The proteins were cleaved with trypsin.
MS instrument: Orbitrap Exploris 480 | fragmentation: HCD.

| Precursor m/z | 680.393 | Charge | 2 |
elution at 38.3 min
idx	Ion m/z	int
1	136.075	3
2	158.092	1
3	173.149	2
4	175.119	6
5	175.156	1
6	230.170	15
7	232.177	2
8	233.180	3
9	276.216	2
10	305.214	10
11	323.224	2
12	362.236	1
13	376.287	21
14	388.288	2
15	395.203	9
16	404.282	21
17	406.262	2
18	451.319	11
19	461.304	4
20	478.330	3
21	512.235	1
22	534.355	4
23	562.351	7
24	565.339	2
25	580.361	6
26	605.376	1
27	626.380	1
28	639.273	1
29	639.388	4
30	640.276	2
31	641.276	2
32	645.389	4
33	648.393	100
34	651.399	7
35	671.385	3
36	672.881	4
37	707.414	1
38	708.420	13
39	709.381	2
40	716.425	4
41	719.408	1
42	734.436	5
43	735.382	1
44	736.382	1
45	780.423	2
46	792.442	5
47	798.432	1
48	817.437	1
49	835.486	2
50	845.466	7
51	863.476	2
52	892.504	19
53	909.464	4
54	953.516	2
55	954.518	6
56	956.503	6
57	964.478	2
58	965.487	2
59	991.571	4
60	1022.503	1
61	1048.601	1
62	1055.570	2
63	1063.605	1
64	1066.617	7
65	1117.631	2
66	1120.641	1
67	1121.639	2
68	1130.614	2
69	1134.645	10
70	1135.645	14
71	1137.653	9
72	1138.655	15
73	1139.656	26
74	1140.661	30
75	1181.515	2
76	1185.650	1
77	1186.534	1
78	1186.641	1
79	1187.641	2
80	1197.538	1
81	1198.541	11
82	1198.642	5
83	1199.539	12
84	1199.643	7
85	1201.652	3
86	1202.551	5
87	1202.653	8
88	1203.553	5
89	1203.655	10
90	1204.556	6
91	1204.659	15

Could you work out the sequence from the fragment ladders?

Neutral mass 1358.771 Da (precursor m/z 680.393, 2+).

y ladder (C-terminus first), start = water + proton (19.018):
y1 451.319: +432.301 = K(+304.21)
y2 580.361: +129.042 = E
y3 651.399: +71.038 = A
y4 798.432: +147.033 = M(+15.99)
y6 956.503: +158.071 = possibly A + S, or G + T (order not shown)
What remains between the final y ion and the whole peptide (MH+)? 403.28 = V with the terminal +304.21

The b-ion series, read from the N-terminus, with a start of 1.007 (one proton):
b1 404.282: +403.275 = V with the terminal +304.21
b2 461.304: +57.022 = G
b3 562.351: +101.047 = T
b4 709.381: +147.030 = M(+15.99)
b5 780.423: +71.042 = A
b6 909.464: +129.041 = E
Step from the last b ion to MH+ less water: 432.30 = K(+304.21)

Peptide matched to the spectrum: [TMTpro]-VGTM[Oxidation]AEK[TMTpro], computed mass 1358.772 Da.

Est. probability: 0.99
Peaks accounted for:
intact tag: 305.214
a1: 376.287
b1: 404.282
y1: 451.319
b2: 461.304
a3: 534.355
b3: 562.351
y2: 580.361
b4-64: 645.389
precursor-64(2+): 648.393
y3: 651.399
precursor-18(2+): 671.385
b4: 709.381
b5-64: 716.425
y4-64: 734.436
b5: 780.423
y4: 798.432
y5-64: 835.486
b6-64: 845.466
y6-64: 892.504
b6: 909.464
y6: 956.503